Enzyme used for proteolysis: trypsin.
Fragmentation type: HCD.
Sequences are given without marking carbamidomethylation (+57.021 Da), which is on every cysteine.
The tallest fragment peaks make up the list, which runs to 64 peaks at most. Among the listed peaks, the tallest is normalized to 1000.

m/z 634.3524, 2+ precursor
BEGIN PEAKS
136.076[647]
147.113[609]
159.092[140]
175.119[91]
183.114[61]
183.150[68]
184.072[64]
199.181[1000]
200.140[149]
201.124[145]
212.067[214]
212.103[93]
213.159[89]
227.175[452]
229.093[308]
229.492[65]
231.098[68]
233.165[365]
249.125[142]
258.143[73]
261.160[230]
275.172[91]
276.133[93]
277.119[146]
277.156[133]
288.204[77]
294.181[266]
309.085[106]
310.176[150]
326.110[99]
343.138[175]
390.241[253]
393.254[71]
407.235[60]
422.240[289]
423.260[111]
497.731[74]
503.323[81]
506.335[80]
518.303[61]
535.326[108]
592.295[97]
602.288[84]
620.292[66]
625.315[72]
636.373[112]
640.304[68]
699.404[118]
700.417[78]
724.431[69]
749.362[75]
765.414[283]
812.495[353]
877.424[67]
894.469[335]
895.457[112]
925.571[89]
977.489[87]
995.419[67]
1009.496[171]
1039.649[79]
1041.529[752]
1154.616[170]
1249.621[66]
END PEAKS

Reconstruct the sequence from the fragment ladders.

For precursor m/z 634.3524 and charge 2+: neutral mass 1266.690 Da.

y series, read from the C-terminus, starting from water plus a proton (19.018):
y1 147.113: +128.095 = K
y2 275.172: +128.059 = Q
y3 422.240: +147.068 = F
y4 535.326: +113.086 = L/I
y5 636.373: +101.047 = T
y6 765.414: +129.041 = E
y7 894.469: +129.055 = E
y8 1041.529: +147.060 = F
y9 1154.616: +113.087 = L/I
Gap from the last y ion to MH+: 113.08 = L/I

The assignment is ILFEETLFQK, and calculation gives its mass as 1266.686 Da. The steps do not tell L from I, so the letters chosen there are not shown by the ladders.

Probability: 99%
Fragment matches: 147.113 (y1) | 199.181 (a2) | 227.175 (b2) | 231.098 (int. ET) | 233.165 (int. LF-CO) | 249.125 (int. FE-CO) | 258.143 (y2-NH3) | 261.160 (int. LF) | 275.172 (y2) | 276.133 (int. FQ) | 277.119 (int. FE) | 310.176 (y5-NH3^2) | 422.240 (y3) | 518.303 (y4-NH3) | 535.326 (y4) | 636.373 (y5) | 765.414 (y6) | 877.424 (y7-NH3) | 894.469 (y7) | 1041.529 (y8) | 1154.616 (y9)